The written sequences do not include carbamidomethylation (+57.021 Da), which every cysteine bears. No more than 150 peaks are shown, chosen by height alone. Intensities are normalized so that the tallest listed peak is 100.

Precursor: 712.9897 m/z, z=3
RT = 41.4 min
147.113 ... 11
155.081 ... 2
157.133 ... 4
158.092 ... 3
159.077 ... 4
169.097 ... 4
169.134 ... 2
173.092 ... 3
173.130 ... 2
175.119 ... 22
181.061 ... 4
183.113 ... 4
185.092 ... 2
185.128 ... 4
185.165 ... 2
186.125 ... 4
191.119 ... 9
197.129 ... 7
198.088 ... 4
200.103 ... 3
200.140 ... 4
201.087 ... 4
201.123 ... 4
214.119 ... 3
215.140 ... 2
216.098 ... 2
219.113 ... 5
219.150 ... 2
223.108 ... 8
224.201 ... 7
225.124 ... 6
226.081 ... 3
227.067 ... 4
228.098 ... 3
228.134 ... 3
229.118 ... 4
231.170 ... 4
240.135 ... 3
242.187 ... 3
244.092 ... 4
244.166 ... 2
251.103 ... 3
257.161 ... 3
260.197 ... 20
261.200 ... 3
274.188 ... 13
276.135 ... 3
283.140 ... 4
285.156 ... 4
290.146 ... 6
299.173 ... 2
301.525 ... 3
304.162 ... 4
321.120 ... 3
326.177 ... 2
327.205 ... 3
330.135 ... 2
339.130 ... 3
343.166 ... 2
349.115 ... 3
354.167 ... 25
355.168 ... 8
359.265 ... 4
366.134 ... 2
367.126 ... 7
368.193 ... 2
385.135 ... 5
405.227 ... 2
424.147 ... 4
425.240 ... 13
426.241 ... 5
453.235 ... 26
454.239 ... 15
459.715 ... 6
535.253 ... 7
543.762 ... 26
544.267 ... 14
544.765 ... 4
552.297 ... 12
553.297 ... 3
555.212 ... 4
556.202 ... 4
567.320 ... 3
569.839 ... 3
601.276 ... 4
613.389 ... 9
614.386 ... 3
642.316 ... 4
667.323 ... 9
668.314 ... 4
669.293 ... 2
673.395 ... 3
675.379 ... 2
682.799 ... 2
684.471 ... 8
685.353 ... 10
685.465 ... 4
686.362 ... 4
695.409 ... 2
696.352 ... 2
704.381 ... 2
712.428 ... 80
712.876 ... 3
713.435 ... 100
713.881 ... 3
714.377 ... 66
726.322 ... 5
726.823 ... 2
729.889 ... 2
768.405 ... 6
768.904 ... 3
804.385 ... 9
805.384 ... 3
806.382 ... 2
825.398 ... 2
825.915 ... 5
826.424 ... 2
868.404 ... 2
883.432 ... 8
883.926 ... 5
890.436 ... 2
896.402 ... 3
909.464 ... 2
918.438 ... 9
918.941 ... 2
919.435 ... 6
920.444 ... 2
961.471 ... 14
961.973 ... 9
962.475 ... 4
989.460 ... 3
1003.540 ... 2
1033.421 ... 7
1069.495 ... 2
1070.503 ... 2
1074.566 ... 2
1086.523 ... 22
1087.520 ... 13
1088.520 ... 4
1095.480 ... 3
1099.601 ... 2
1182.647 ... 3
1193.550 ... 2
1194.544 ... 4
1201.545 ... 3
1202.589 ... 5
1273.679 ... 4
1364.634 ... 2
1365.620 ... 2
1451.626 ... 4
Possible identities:
1) QDGTGNISYDPANHDFMVR, probability 99%
Molecular formula: C90H133N27O32S; Monoisotopic mass: 2135.9331 Da; Precursor error: +6.6 ppm; Explained intensity: 27%; Bonds covered: 14 of 18; Residues whose order the peaks leave open: Q1-D2, G3-T4, G5-I7
Peaks accounted for: y1 = 175.119; y2 = 274.188; y3 = 405.227; y4 = 552.297; y5 = 667.323; y6 = 804.385; y7 = 918.438; y7^2 = 459.715; y8 = 989.460; y9 = 1086.523; y9^2 = 543.762; y10 = 1201.545; y10^2 = 601.276; y11^2 = 682.799; y12 = 1451.626; y12^2 = 726.322; y15^2 = 868.404; b2 = 244.092; y1-NH3 = 158.092; y2-NH3 = 257.161; y9-NH3 = 1069.495; y9-NH3^2 = 535.253; b2-H2O = 226.081; b2-NH3 = 227.067; b4-NH3 = 385.135; b6-H2O = 555.212; b6-NH3 = 556.202; b7-NH3 = 669.293; b10-H2O = 1033.421; a2 = 216.098; int PAN = 283.140; int GNI = 285.156; y9^2 M+1 = 544.267; y9^2 M+2 = 544.765; y4 M+1 = 553.297; y12^2 M+1 = 726.823; y6 M+1 = 805.384; y6 M+2 = 806.382; y7 M+1 = 919.435; y7 M+2 = 920.444; y9-NH3 M+1 = 1070.503; y9 M+1 = 1087.520; y9 M+2 = 1088.520

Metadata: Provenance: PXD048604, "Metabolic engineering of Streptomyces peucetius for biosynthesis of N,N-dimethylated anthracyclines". Sample from Streptomyces peucetius subsp. caesius. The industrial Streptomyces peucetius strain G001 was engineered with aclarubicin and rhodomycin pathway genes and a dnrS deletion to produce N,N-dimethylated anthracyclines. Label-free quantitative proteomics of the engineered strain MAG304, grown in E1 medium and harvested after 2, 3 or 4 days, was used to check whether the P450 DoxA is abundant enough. Protein digestion was performed with trypsin. Instrument: Q Exactive HF; fragmentation: HCD.